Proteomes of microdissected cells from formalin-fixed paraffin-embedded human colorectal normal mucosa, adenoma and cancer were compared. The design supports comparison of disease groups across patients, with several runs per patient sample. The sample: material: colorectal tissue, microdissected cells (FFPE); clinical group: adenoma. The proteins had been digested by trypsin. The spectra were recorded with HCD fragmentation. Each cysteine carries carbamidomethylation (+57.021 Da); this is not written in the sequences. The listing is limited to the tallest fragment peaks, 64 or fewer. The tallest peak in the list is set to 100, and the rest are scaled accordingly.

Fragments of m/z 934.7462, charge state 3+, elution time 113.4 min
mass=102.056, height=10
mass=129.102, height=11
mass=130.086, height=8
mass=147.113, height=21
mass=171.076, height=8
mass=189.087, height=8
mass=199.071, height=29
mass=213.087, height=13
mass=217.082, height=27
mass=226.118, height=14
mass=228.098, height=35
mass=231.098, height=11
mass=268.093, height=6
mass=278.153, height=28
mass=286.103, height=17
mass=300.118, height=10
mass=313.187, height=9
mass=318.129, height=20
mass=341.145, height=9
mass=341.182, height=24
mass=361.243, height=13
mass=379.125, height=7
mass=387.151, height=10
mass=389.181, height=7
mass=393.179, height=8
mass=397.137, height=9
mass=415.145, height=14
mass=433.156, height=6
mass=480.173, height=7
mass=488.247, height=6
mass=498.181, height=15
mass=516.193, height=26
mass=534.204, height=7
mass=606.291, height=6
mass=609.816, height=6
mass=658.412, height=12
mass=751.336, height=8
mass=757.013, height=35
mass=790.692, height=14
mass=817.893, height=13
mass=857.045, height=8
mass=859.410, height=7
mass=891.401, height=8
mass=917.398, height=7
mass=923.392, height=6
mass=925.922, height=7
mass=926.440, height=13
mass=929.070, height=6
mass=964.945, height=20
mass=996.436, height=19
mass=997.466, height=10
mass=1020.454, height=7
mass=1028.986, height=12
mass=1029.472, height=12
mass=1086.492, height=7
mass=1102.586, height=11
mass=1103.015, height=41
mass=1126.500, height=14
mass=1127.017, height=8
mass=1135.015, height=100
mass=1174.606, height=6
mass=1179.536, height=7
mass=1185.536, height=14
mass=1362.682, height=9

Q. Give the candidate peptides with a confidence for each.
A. ESSETPDQFM(+15.99)TADETRNLQNVDMK
Confidence in the match: 99%

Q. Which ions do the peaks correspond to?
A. 147.113 -> y(1); 278.153 -> y(2); 393.179 -> y(3); 606.291 -> y(5); 609.816 -> y(10) 2+; 817.893 -> y(14) 2+; 964.945 -> y(16) 2+; 1086.492 -> y(18) 2+; 1135.015 -> y(19) 2+; 1185.536 -> y(20) 2+; 217.082 -> b(2); 433.156 -> b(4); 534.204 -> b(5); 129.102 -> y(1)-H2O; 130.086 -> y(1)-NH3; 1020.454 -> y(17)-NH3 2+; 1103.015 -> y(19)-CH4SO 2+; 1126.500 -> y(19)-NH3 2+; 199.071 -> b(2)-H2O; 286.103 -> b(3)-H2O; 415.145 -> b(4)-H2O; 516.193 -> b(5)-H2O; 102.056 -> a(1); 189.087 -> a(2); 929.070 -> precursor-NH3 3+; 213.087 -> internal PD; 231.098 -> internal ET; 300.118 -> internal SET-H2O; 318.129 -> internal SET; 341.145 -> internal PDQ

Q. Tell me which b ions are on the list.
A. b2, b4 and b5.

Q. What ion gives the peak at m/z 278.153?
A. The peak at m/z 278.153 belongs to y(2), i.e. the last 2 residues (MK), charge 1+.